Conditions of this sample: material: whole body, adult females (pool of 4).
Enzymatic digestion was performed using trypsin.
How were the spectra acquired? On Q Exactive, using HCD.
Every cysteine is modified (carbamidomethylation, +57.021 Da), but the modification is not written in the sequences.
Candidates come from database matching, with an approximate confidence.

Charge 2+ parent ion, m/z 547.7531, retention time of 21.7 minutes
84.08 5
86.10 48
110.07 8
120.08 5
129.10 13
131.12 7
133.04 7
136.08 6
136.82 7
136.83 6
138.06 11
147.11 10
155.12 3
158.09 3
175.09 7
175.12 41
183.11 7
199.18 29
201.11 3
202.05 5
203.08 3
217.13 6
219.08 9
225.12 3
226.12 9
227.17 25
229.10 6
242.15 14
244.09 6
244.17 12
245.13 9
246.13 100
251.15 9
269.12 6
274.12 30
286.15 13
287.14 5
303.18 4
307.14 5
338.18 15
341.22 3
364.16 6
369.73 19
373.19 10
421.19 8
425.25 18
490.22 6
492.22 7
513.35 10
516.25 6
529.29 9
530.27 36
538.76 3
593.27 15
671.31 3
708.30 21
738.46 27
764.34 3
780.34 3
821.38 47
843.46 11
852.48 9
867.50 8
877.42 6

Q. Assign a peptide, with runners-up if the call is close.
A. CILDTAGGCK, secure, 99%

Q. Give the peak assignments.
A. imm K-17 = 84.08, imm L/I = 86.10, y1-18 = 129.10, a1 = 133.04, y1 = 147.11, a2 = 246.13, b2 = 274.12, int(TAGG) = 287.14, y2 = 307.14, y3 = 364.16, y4 = 421.19, y5 = 492.22, y6 = 593.27, y7 = 708.30, y8 = 821.38